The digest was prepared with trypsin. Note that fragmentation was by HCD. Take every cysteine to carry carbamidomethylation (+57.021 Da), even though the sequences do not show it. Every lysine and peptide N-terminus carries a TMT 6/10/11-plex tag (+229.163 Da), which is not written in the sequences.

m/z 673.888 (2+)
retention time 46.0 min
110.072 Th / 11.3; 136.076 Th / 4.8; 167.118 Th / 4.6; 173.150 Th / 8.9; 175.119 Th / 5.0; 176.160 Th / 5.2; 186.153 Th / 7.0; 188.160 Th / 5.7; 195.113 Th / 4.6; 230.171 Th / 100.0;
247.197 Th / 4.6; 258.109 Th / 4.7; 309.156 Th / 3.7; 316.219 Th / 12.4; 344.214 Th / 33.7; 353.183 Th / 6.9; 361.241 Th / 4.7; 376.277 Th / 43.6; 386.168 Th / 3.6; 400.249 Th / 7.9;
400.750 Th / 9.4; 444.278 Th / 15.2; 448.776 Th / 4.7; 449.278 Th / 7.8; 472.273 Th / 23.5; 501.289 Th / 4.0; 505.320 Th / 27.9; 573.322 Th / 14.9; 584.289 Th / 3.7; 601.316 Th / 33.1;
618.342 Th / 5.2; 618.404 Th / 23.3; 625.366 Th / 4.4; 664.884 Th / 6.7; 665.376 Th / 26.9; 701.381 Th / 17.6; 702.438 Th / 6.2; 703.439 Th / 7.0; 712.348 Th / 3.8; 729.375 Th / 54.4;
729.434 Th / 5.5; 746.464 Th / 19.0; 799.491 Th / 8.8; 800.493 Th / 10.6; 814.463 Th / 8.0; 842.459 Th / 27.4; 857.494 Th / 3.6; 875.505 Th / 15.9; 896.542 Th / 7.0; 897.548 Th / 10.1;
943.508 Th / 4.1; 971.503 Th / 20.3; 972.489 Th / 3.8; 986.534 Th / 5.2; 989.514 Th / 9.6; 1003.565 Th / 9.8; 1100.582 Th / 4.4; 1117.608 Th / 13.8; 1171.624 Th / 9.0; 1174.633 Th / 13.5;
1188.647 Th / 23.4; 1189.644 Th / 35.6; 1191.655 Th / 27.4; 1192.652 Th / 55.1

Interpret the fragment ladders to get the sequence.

Since the precursor at m/z 673.888 has charge 2+, its neutral mass is 1345.761 Da.

In the y series, reading runs from the C-terminus and begins at water plus a proton (19.018):
y1 376.277: +357.259 = K(+229.16)
y2 505.320: +129.043 = E
y3 618.404: +113.084 = L/I
y4 746.464: +128.060 = Q
y5 875.505: +129.041 = E
y6 1003.565: +128.060 = Q
Taking the last y ion from MH+ leaves 343.20 = N with the terminal +229.16

For the b series, read from the N-terminus and start from a proton (1.007):
b1 344.214: +343.207 = N with the terminal +229.16
b2 472.273: +128.059 = Q
b3 601.316: +129.043 = E
b4 729.375: +128.059 = Q
b5 842.459: +113.084 = L/I
b6 971.503: +129.044 = E
Delta (MH+ - H2O - last b): 357.26 = K(+229.16)

So the match is NQEQIEK, and its mass works out to 1345.761 Da. Note that the steps do not separate L from I.

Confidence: confident
Fragment annotation: 376.277 (y1+) | 505.320 (y2+) | 618.404 (y3+) | 746.464 (y4+) | 875.505 (y5+) | 1003.565 (y6+) | 344.214 (b1+) | 472.273 (b2+) | 601.316 (b3+) | 729.375 (b4+) | 842.459 (b5+) | 971.503 (b6+) | 729.434 (y4-NH3+) | 857.494 (y5-H2O+) | 986.534 (y6-NH3+) | 584.289 (b3-NH3+) | 712.348 (b4-NH3+) | 316.219 (a1+) | 444.278 (a2+) | 573.322 (a3+) | 701.381 (a4+) | 814.463 (a5+) | 943.508 (a6+) | 664.884 (prec-H2O++) | 665.376 (prec-NH3++) | 258.109 (int. QE) | 386.168 (int. QEQ) | 230.171 (intact tag)